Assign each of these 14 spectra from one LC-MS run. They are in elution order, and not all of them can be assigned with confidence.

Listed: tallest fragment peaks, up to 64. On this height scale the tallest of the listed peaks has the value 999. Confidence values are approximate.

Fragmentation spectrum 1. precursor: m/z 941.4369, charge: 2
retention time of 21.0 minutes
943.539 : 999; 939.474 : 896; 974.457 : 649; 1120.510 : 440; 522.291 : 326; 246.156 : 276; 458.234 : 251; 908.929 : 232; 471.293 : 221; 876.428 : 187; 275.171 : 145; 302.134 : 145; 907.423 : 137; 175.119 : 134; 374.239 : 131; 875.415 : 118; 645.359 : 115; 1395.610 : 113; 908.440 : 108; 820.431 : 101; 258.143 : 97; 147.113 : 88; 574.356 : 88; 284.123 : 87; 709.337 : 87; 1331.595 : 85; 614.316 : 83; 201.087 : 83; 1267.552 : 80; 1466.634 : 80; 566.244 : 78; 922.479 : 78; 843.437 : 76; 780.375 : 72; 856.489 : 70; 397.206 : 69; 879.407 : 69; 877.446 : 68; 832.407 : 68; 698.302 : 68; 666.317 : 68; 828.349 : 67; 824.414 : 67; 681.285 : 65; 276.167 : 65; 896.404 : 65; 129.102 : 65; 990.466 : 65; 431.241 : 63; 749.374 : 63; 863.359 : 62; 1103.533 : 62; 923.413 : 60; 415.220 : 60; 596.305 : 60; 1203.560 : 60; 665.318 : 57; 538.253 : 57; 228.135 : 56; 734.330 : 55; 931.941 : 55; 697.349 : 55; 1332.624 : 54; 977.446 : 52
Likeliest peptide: AETLAGAM[+15.9949]PNEAGGHPDAR via the M+1 peak
Conf.: 0.99
Molecular formula: C76H121N25O29S
Calculated mass: 1879.8483 Da
Neutral mass: 1880.859 Da (M+1 peak)
Fragment matches: 175.119 y1; 246.156 y2; 458.234 y4; 709.337 y7; 780.375 y8; 1120.510 y11; 1267.552 y12; 1395.610 y14; 698.302 y14++; 1466.634 y15; 201.087 b2; 302.134 b3; 415.220 b4; 614.316 b7; 896.404 y18-H2O++; 284.123 b3-H2O; 397.206 b4-H2O; 596.305 b7-H2O; 697.349 b8-CH4SO; 908.929 prec-CH4SO++

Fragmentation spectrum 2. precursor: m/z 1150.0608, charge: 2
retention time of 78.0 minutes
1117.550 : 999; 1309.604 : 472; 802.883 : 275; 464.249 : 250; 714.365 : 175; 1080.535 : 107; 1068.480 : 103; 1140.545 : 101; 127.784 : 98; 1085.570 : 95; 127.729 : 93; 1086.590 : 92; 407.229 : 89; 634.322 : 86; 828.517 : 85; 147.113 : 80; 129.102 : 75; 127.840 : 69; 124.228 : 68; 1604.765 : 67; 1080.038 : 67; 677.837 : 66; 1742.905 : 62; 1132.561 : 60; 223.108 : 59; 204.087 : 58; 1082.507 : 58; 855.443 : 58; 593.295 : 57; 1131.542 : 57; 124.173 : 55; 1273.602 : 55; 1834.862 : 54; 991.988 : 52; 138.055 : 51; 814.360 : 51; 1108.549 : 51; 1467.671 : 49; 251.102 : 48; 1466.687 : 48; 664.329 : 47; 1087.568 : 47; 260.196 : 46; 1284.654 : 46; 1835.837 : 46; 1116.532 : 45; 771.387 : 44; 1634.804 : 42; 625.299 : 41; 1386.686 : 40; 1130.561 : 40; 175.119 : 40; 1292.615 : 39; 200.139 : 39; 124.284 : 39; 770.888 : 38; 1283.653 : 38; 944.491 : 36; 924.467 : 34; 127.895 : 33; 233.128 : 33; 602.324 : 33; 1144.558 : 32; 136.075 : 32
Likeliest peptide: LSVSGRDENSVELTM[+15.9949]AEGPYK via the M+1 peak
Conf.: 0.90
Molecular formula: C96H156N26O37S
Calculated mass: 2297.0845 Da
Neutral mass: 2298.107 Da (M+1 peak)
Fragment matches: 147.113 y1; 407.229 y3; 464.249 y4; 593.295 y5; 664.329 y6; 1144.558 b11; 1273.602 b12; 1386.686 b13; 1834.862 b17; 129.102 y1-H2O; 1117.550 prec-CH4SO++; 1140.545 prec-H2O++; 136.075 immonium Y

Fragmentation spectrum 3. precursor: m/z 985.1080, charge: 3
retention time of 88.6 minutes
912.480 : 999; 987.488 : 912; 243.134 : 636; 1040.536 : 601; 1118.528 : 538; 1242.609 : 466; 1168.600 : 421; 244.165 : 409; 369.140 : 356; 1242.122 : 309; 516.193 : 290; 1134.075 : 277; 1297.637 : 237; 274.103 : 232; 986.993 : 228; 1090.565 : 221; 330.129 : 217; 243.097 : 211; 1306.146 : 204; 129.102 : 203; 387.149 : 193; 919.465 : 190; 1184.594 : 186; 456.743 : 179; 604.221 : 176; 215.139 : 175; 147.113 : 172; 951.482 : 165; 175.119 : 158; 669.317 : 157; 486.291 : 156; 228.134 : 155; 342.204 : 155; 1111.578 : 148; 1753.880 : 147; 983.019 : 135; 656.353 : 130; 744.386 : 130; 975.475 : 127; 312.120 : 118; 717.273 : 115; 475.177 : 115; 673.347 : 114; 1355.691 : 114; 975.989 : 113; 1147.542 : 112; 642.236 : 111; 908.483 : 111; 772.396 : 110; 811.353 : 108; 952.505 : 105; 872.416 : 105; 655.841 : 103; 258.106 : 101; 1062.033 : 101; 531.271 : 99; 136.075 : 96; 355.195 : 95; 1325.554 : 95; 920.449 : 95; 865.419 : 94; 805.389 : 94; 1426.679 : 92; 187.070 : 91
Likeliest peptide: no reliable match
Neutral mass: 2952.302 Da

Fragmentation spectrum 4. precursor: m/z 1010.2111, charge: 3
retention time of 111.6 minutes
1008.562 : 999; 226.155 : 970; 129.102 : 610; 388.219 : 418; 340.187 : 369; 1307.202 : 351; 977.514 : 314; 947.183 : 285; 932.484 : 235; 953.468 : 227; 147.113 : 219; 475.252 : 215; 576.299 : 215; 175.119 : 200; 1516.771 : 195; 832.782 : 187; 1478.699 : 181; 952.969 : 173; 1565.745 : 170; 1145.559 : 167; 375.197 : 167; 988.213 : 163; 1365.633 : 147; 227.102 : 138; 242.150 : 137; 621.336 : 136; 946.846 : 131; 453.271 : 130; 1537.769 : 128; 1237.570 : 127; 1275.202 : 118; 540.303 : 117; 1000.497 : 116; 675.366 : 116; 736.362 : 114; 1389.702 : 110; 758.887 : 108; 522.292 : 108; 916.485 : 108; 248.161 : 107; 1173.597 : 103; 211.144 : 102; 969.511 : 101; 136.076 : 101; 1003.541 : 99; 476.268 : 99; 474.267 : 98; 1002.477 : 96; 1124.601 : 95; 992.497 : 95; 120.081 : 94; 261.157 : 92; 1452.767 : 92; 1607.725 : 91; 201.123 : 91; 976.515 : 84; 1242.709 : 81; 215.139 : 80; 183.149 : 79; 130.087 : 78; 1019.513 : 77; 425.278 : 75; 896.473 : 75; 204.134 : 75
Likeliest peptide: TSPKPAVVETVTTAKPQQIQALM[+15.9949]DEVTK via the M+2 peak
Conf.: 0.60
Neutral mass: 3027.611 Da (M+2 peak)
Fragment matches: 147.113 y1; 248.161 y2; 476.268 y4; 1516.771 y13; 758.887 y13++; 1173.597 y21++; 1307.202 y24++; 946.846 y26+++; 129.102 y1-H2O; 130.087 y1-NH3; 1452.767 y13-CH4SO; 1275.202 y24-CH4SO++; 988.213 prec-CH4SO+++; 1003.541 prec-H2O+++; 947.183 y26+++ isotope

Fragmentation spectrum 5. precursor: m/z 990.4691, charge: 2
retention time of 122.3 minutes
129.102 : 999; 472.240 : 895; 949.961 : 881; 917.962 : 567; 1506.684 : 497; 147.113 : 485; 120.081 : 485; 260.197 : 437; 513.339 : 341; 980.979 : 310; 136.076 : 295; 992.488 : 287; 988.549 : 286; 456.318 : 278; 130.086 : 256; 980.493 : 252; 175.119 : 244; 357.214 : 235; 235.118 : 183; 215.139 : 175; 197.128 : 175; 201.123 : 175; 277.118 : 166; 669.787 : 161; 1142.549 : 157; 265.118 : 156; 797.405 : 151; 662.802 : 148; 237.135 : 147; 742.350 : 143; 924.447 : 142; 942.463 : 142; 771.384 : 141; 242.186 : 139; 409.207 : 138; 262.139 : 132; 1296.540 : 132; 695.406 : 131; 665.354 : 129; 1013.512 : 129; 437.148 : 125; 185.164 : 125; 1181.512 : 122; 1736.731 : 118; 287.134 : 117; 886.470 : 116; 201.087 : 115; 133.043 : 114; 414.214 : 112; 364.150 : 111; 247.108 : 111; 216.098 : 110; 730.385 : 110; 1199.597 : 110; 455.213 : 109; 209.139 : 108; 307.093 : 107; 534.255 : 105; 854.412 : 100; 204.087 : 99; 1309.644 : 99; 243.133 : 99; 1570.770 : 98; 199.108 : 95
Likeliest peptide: KIDDPIDEEEEFEELK via the M+2 peak
Conf.: 0.99
Molecular formula: C86H132N18O35
Calculated mass: 1976.9102 Da
Neutral mass: 1978.924 Da (M+2 peak)
Fragment matches: 147.113 y1; 260.197 y2; 665.354 y5; 1181.512 y9; 1296.540 y10; 1506.684 y12; 1736.731 y14; 242.186 b2; 357.214 b3; 472.240 b4; 797.405 b7; 129.102 y1-H2O; 130.086 y1-NH3; 455.213 b4-NH3; 120.081 immonium F

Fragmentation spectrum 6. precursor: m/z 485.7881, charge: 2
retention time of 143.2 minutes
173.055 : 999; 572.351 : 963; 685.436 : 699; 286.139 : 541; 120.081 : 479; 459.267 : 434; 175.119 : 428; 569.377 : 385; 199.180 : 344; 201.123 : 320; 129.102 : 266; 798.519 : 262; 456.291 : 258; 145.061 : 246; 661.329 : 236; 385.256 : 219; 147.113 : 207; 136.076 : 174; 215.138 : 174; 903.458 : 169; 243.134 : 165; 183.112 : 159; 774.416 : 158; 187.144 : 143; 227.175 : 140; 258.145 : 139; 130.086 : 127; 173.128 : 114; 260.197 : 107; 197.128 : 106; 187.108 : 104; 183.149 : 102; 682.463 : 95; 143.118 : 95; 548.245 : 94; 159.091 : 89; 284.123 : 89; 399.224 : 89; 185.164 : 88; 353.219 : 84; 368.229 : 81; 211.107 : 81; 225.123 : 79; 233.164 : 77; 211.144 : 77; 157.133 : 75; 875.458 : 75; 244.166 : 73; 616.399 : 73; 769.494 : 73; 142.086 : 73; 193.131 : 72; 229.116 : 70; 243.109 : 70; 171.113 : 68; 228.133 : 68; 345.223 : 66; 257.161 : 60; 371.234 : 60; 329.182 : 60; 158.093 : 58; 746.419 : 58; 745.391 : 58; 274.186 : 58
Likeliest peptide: [+43.0058]-EIIINAVR
Conf.: 0.90
Molecular formula: C42H75N13O13
Calculated mass: 969.5607 Da
Neutral mass: 969.562 Da
Fragment matches: 175.119 y1; 274.186 y2; 345.223 y3; 459.267 y4; 572.351 y5; 685.436 y6; 798.519 y7; 173.055 b1; 286.139 b2; 399.224 b3; 158.093 y1-NH3; 257.161 y2-NH3; 145.061 a1; 258.145 a2; 143.118 internal AV-CO; 171.113 internal AV; 199.180 internal II-CO; 227.175 internal II; 228.133 internal IN

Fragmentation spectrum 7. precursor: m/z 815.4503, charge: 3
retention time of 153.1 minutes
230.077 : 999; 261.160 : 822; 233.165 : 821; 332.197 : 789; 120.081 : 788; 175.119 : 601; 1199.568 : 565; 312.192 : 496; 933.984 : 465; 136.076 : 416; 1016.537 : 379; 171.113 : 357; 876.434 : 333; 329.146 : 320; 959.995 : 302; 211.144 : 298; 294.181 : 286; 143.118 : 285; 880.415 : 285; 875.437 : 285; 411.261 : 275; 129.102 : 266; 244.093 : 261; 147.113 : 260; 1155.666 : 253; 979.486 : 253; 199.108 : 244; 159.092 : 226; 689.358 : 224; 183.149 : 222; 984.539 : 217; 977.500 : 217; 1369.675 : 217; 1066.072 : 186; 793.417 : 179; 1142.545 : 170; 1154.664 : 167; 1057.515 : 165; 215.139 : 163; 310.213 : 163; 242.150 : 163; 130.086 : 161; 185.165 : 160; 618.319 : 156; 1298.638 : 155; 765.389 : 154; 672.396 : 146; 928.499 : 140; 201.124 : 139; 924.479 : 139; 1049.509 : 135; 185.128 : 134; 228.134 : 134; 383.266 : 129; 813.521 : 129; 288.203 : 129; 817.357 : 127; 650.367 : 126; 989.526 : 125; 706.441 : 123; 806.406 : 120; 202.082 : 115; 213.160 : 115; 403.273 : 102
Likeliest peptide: TPLVLATQM[+15.9949]SRPTIC[+57.0215]QLLIDR via the M+2 peak
Conf.: 0.90
Molecular formula: C105H184N30O32S2
Calculated mass: 2441.3134 Da
Neutral mass: 2443.329 Da (M+2 peak)
Fragment matches: 175.119 y1; 924.479 y15++; 959.995 y16++; 1016.537 y17++; 1066.072 y18++; 199.108 b2; 312.192 b3; 411.261 b4; 984.539 y17-CH4SO++; 294.181 b3-H2O; 171.113 a2; 383.266 a4

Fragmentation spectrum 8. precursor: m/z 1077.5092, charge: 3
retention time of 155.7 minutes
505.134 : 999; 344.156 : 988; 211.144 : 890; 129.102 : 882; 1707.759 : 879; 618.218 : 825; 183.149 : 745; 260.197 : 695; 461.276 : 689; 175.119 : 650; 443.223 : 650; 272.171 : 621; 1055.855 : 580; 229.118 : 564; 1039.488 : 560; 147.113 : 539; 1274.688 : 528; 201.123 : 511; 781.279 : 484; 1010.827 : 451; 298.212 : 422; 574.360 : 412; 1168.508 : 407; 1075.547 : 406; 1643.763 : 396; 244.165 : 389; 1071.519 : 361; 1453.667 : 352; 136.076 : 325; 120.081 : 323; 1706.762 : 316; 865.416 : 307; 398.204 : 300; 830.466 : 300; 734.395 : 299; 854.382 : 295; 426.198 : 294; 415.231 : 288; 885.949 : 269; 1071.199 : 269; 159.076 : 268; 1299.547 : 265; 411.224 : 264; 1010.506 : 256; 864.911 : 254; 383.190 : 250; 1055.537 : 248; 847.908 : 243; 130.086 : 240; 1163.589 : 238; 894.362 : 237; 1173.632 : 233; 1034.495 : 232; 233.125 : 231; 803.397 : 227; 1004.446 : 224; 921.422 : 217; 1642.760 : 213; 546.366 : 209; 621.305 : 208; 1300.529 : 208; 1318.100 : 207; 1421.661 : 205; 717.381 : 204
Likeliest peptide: LPIGDVATQYFADRDM[+15.9949]FC[+57.0215]AGRVPEEDLK via the M+1 peak
Conf.: 0.60
Neutral mass: 3229.506 Da (M+1 peak)
Fragment matches: 147.113 y1; 260.197 y2; 1318.100 y22++; 1453.667 y25++; 1039.488 y27+++; 211.144 b2; 129.102 y1-H2O; 130.086 y1-NH3; 1004.446 y17-NH3++; 1421.661 y25-CH4SO++; 183.149 a2; 1055.855 prec-CH4SO+++; 120.081 immonium F; 136.076 immonium Y

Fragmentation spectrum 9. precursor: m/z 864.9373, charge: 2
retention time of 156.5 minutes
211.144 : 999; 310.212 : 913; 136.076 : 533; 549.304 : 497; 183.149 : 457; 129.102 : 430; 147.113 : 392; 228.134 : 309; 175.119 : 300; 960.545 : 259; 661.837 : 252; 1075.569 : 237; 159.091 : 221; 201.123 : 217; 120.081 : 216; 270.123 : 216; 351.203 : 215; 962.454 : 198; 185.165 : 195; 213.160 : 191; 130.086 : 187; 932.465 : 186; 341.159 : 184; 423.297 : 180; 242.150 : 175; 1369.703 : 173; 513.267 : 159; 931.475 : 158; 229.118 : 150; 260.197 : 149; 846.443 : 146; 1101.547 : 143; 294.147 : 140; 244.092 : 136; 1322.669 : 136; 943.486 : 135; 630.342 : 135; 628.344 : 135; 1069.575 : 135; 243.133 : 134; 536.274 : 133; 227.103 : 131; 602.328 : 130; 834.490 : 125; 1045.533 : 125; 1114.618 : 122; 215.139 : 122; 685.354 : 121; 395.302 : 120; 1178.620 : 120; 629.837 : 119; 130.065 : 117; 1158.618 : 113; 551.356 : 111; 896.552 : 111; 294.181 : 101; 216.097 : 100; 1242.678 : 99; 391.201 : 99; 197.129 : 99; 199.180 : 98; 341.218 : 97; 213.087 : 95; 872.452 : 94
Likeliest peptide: WTAPESLAYNTFSIK via the M+1 peak
Conf.: 0.80
Neutral mass: 1727.860 Da (M+1 peak)
Fragment matches: 147.113 y1; 260.197 y2; 872.452 y7; 943.486 y8; 1369.703 y12; 685.354 y12++; 129.102 y1-H2O; 130.086 y1-NH3; 270.123 b2-H2O; 341.159 b3-H2O; 120.081 immonium F; 136.076 immonium Y; 159.091 immonium W

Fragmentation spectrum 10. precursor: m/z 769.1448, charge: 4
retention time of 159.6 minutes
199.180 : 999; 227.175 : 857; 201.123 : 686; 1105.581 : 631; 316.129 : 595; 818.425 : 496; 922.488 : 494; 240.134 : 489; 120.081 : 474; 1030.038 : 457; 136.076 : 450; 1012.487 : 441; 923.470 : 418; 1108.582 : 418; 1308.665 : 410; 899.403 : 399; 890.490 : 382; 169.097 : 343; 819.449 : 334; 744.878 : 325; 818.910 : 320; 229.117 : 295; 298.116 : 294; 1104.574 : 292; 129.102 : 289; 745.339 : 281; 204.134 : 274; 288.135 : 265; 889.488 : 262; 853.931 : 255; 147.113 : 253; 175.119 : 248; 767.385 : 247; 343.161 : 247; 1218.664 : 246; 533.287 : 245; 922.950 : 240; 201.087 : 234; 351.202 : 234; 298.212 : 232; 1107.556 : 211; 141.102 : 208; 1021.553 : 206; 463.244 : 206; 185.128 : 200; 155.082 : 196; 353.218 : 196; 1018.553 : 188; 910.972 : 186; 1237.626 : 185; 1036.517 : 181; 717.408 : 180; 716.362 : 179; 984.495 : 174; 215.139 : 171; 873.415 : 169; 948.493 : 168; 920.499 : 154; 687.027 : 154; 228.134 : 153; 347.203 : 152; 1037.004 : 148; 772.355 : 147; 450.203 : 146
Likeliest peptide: RM[+15.9949]PGTDAPGIPAALAFGPQVSDTLLDC[+57.0215]RK via the M+3 peak
Conf.: 0.75
Could also be: RMP[+15.9949]GTDAPGIPAALAFGPQVSDTLLDC[+57.0215]RK via the M+3 peak 0.10
Neutral mass: 3072.550 Da (M+3 peak)
Fragment matches (first sequence): 147.113 y1; 463.244 y3; 1107.556 y9; 716.362 y12++; 744.878 y13++; 853.931 y15++; 1030.038 y19++; 687.027 y19+++; 745.339 b7; 899.403 b9; 450.203 b9++; 1012.487 b10; 129.102 y1-H2O; 948.493 b10-CH4SO; 984.495 a10; 240.134 internal PAA; 353.218 internal IPAA; 120.081 immonium F

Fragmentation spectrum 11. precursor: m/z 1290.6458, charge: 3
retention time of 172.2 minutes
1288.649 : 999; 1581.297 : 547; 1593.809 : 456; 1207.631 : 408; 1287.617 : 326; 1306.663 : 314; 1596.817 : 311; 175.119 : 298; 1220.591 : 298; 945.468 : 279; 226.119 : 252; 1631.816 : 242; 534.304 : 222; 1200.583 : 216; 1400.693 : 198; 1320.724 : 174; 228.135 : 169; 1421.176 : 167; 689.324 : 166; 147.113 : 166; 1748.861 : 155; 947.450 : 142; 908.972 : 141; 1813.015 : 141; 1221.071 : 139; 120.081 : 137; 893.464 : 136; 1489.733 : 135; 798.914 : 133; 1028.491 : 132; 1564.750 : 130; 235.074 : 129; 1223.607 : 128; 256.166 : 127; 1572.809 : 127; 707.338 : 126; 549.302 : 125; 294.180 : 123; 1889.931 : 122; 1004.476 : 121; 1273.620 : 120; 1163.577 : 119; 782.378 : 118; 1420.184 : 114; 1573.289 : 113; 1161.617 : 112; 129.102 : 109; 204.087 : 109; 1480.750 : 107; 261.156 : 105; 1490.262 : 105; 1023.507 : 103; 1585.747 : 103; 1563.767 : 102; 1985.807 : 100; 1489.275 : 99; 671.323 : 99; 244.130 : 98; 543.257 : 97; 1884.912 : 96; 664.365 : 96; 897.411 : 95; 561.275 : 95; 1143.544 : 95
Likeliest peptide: GSVQSFTPSPVEYHSPGLISNSPVLSGSYSSGISSLSR via the M+2 peak
Conf.: 0.90
Molecular formula: C169H263N45O59
Calculated mass: 3866.8963 Da
Neutral mass: 3868.916 Da (M+2 peak)
Fragment matches: 175.119 y1; 549.302 y5; 893.464 y9; 1143.544 y11; 1200.583 y12; 1287.617 y13; 1400.693 y14; 1596.817 y16; 798.914 y16++; 1884.912 y19; 1489.275 y29++; 1581.297 y31++; 1631.816 y32++; 1748.861 y34++; 244.130 b3; 707.338 b7; 1480.750 y29-NH3++; 1572.809 y31-NH3++; 226.119 b3-H2O; 689.324 b7-H2O; 1585.747 b15-H2O; 120.081 immonium F

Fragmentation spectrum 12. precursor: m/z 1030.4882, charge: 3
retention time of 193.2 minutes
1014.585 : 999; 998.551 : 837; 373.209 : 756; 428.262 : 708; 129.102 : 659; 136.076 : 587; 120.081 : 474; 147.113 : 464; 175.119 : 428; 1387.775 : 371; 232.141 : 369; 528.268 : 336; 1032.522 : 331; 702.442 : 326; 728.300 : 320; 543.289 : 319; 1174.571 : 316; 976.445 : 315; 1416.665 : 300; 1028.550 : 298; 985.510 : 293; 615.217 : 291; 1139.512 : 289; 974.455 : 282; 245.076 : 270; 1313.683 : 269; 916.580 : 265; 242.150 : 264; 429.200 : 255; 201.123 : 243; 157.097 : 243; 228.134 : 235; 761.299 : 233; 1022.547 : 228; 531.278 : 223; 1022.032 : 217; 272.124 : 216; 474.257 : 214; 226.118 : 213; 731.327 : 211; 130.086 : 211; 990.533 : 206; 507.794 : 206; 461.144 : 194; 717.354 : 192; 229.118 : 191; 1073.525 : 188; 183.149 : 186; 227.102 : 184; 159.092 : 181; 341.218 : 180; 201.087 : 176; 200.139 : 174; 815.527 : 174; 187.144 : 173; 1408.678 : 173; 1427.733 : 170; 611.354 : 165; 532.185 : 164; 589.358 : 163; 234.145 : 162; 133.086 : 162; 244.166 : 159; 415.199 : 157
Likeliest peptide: VPM[+15.9949]N[+0.9840]GFAELYGSNGPQSFTVEQWGTPEK via the M+2 peak
Conf.: 0.85
Molecular formula: C138H199N33O46S
Calculated mass: 3086.3968 Da
Neutral mass: 3088.443 Da (M+2 peak)
Fragment matches: 147.113 y1; 373.209 y3; 474.257 y4; 531.278 y5; 717.354 y6; 974.455 y8; 1073.525 y9; 1174.571 y10; 1408.678 y12; 976.445 b9; 1139.512 b10; 129.102 y1-H2O; 130.086 y1-NH3; 229.118 y4-NH3++; 528.268 y9-H2O++; 120.081 immonium F; 136.076 immonium Y; 159.092 immonium W

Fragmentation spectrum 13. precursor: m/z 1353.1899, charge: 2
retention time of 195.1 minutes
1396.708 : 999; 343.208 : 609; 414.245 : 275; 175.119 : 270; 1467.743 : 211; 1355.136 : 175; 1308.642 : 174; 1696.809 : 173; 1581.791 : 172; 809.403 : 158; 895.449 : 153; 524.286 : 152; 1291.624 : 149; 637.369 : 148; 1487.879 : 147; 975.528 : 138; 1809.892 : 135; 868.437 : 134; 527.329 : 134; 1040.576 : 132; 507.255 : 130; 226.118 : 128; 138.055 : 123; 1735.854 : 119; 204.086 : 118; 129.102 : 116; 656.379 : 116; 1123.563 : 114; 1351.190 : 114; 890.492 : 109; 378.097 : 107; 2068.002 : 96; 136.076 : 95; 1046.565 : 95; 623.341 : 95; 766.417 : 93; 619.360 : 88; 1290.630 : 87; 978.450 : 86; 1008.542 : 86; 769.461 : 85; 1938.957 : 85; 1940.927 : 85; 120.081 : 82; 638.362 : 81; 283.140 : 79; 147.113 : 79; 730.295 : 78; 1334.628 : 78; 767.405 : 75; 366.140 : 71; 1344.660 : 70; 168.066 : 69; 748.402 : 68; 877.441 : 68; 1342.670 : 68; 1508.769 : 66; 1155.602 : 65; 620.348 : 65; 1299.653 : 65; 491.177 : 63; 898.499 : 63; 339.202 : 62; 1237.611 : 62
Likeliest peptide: GAGPQLLEELDNAPGSDAAELELAPAR via the M+1 peak
Conf.: 0.99
Molecular formula: C115H186N32O43
Calculated mass: 2703.3352 Da
Neutral mass: 2704.365 Da (M+1 peak)
Fragment matches: 175.119 y1; 343.208 y3; 414.245 y4; 527.329 y5; 656.379 y6; 769.461 y7; 898.499 y8; 1040.576 y10; 1155.602 y11; 1299.653 y13; 1396.708 y14; 1467.743 y15; 1581.791 y16; 1696.809 y17; 1809.892 y18; 1938.957 y19; 2068.002 y20; 283.140 b4; 524.286 b6; 637.369 b7; 766.417 b8; 895.449 b9; 1008.542 b10; 1123.563 b11; 1237.611 b12; 1308.642 b13; 638.362 y6-H2O; 507.255 b6-NH3; 619.360 b7-H2O; 620.348 b7-NH3; 748.402 b8-H2O; 877.441 b9-H2O; 1290.630 b13-H2O; 1291.624 b13-NH3; 226.118 internal PQ; 339.202 internal PQL

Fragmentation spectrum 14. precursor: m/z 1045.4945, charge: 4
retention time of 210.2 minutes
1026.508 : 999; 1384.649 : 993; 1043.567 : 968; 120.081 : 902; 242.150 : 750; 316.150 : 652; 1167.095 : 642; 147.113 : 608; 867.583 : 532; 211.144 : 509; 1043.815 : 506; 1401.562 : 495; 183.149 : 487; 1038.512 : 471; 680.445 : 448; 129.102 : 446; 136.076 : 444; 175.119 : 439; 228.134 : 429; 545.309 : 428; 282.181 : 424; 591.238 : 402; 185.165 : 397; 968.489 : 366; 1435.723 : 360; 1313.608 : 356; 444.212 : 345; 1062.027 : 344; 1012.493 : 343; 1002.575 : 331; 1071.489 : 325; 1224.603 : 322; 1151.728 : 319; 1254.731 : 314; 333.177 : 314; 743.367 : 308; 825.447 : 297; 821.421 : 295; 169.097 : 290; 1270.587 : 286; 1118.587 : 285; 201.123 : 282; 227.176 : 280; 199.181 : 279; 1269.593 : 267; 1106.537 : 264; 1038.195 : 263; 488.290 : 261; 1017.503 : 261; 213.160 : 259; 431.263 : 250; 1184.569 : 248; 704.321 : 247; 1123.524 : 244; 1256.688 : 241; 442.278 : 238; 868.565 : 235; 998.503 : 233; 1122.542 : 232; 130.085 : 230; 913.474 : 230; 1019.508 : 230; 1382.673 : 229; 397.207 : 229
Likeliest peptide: SDLQPPNYYEVM[+15.9949]EFDPLAPAVTTEAIYEEIDAHQHK via the M+2 peak
Conf.: 0.80
Could also be: SDLQPPN[+0.9840]YYEVM[+15.9949]EFDPLAPAVTTEAIYEEIDAHQHK via the M+1 peak 0.10
Neutral mass: 4177.949 Da (M+2 peak)
Fragment matches (first sequence): 147.113 y1; 1106.537 y9; 1269.593 y10; 1382.673 y11; 1026.508 y18++; 1062.027 y19++; 1118.587 y20++; 1167.095 y21++; 1224.603 y22++; 316.150 b3; 444.212 b4; 129.102 y1-H2O; 130.085 y1-NH3; 1435.723 y12-H2O; 1017.503 y18-H2O++; 282.181 internal PLA; 397.207 internal DPLA; 120.081 immonium F; 136.076 immonium Y; 1270.587 y10 isotope

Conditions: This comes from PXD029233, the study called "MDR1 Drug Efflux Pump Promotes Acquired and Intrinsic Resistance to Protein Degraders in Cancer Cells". Material from Homo sapiens was analysed. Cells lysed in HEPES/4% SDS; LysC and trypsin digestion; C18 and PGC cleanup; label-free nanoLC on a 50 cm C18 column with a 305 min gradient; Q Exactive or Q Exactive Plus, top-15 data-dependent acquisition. Sample details: strain: SUM159; material: cancer cells; resistance: MZ1-resistant; extract: total proteome. Digestion was done with trypsin. Tandem mass spectra were obtained by HCD.